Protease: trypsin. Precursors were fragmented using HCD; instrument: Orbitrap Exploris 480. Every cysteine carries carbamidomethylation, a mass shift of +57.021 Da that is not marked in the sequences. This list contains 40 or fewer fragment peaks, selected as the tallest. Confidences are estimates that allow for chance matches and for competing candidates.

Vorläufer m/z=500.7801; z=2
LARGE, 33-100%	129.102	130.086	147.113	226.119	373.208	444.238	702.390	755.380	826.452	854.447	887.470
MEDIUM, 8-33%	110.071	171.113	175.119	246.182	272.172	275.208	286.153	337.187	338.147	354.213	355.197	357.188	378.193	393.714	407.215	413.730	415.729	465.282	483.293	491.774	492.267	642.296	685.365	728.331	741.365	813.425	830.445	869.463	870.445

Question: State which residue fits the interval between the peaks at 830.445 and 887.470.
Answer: That is a gap of 57.025, so it matches glycine (G) (residue mass 57.021).

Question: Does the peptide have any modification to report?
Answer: No, nothing to report.

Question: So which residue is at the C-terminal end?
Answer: It is lysine (K).

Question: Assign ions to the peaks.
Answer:
129.102 y1-H2O
887.470 y8
444.238 y8²⁺
755.380 b7
147.113 y1
826.452 a8
130.086 y1-NH3
854.447 b8
702.390 y6
870.445 y8-NH3
415.729 y7²⁺
830.445 y7
171.113 b2
492.267 p-NH3²⁺
685.365 y6-NH3
378.193 b7²⁺
286.153 int(RE)
246.182 y2
869.463 y8-H2O
491.774 p-H2O²⁺
407.215 y7-NH3²⁺
813.425 y7-NH3

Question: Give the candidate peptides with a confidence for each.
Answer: LGQGRENVK
Match probability: 0.99
Alternative assignments: none in contention

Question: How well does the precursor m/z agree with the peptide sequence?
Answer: The expected m/z is 500.7803, making the error -0.5 ppm.

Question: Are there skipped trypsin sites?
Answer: The enzyme failed to cut after R5, giving a count of 1.